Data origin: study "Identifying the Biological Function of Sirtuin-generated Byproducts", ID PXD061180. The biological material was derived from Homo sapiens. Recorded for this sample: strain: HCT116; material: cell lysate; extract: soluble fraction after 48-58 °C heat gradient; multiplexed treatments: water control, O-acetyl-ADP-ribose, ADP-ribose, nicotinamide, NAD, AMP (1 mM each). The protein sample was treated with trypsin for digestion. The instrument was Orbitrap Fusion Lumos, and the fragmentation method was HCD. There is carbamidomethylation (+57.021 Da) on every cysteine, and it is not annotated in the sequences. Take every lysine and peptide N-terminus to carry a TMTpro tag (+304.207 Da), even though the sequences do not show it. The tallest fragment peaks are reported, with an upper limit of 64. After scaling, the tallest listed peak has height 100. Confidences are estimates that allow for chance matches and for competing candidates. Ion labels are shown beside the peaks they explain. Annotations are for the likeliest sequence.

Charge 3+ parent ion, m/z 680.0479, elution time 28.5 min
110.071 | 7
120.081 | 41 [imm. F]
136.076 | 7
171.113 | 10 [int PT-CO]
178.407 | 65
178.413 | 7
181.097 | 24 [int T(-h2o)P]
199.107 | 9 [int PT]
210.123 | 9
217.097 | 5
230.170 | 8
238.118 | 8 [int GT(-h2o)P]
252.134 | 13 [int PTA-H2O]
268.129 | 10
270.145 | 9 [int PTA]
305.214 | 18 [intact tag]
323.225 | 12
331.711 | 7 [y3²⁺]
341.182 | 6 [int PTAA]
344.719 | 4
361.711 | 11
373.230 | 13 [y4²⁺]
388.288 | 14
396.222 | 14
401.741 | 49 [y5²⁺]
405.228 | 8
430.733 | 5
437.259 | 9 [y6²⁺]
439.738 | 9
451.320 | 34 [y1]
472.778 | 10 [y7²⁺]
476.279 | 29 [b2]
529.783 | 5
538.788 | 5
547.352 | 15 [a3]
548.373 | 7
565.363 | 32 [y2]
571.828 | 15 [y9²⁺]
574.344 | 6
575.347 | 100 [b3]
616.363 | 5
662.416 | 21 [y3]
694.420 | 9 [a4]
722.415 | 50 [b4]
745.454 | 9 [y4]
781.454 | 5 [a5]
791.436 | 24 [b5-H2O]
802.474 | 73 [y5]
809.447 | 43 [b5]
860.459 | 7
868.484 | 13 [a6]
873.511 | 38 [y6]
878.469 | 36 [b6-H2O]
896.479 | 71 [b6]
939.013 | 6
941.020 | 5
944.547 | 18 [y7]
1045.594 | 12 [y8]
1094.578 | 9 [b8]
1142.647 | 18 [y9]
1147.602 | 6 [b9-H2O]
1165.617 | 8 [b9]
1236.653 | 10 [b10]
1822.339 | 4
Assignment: GNVFSSPTAAGT(-h2o)PNK (highly likely, 90%)
PTMs: dehydration on T12; Chemical formula: C78[13C]14H146N20[15N]4O27; Mass error: +3.8 ppm; Intensity explained: 79%; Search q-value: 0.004; From protein: Caldesmon (CALD1, Q05682); Protein positions: 719-733; Observed mass: 2037.122 Da; Stretches of unproven order: G1-N2